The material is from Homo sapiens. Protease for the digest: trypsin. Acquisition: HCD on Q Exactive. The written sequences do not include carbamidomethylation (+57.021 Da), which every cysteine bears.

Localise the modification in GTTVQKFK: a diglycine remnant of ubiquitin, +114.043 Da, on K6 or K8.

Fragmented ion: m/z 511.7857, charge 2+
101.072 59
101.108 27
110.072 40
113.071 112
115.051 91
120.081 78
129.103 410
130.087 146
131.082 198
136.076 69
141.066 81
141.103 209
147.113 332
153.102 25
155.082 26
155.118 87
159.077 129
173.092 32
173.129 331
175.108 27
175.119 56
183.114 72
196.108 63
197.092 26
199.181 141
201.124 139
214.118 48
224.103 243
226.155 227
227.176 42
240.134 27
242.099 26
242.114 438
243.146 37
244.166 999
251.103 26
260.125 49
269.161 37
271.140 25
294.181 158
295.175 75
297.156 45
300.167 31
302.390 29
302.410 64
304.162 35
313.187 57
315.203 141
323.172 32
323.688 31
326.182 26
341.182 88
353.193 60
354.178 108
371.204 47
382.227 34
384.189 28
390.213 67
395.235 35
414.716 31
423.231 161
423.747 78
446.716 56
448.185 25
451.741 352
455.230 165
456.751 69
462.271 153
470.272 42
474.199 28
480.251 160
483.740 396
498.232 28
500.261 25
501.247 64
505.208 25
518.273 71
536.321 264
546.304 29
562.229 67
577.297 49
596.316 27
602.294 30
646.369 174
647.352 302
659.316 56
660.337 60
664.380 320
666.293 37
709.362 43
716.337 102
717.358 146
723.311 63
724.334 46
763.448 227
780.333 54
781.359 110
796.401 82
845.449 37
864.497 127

y1 at 147.113 and y2 at 294.181 can be explained by K6 but not by K8. The peptide is GTTVQK[+114.0429]FK; the site is K6.

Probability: 0.99
Peaks accounted for: 101.072: imm Q; 101.108: imm K; 120.081: imm F; 129.103: y1-H2O; 130.087: y1-NH3; 131.082: a2; 141.066: b2-H2O; 147.113: y1; 159.077: b2; 242.114: b3-H2O; 260.125: b3; 294.181: y2; 341.182: b4-H2O; 382.227: y5^2; 423.747: y6-H2O^2; 470.272: int. VQK[+114.0429]; 518.273: int. QK[+114.0429]F; 536.321: y3; 646.369: y4-H2O; 647.352: y4-NH3; 664.380: y4; 763.448: y5; 864.497: y6